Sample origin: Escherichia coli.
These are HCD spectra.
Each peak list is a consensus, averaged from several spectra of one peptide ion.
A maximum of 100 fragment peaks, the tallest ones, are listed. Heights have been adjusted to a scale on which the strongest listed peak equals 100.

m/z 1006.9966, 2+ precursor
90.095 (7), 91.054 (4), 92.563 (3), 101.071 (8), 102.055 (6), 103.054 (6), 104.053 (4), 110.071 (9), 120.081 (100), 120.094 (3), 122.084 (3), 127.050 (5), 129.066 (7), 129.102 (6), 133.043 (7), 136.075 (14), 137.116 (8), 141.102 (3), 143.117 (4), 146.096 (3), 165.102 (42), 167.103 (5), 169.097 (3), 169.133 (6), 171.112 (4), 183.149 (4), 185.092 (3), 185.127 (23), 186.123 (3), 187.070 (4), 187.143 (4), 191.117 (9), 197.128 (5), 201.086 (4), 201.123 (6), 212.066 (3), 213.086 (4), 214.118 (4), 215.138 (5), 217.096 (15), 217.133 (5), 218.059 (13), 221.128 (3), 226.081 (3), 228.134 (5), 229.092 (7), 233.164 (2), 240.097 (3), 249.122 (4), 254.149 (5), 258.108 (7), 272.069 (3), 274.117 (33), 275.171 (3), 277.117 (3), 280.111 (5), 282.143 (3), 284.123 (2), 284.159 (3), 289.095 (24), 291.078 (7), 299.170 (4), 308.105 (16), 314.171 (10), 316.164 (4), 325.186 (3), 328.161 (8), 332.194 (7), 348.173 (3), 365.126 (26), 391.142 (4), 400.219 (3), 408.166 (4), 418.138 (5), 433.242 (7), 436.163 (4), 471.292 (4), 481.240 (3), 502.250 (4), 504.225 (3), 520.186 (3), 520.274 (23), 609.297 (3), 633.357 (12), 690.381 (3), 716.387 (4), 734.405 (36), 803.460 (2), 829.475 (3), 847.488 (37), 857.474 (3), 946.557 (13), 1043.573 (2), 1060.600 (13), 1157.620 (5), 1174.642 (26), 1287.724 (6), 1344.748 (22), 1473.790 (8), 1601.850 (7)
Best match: FC[+57.0215]GAE[+57.0215]GLNNVITLSTFR[+57.0215] (uncertain)
Ion assignments:
| m/z | ion |
|---|---|
| 120.08 | imm F |
| 133.04 | imm C(cam) |
| 280.11 | a2+ |
| 308.11 | b2+ |
| 365.13 | b3+ |
| 408.17 | a4+ |
| 436.16 | b4+ |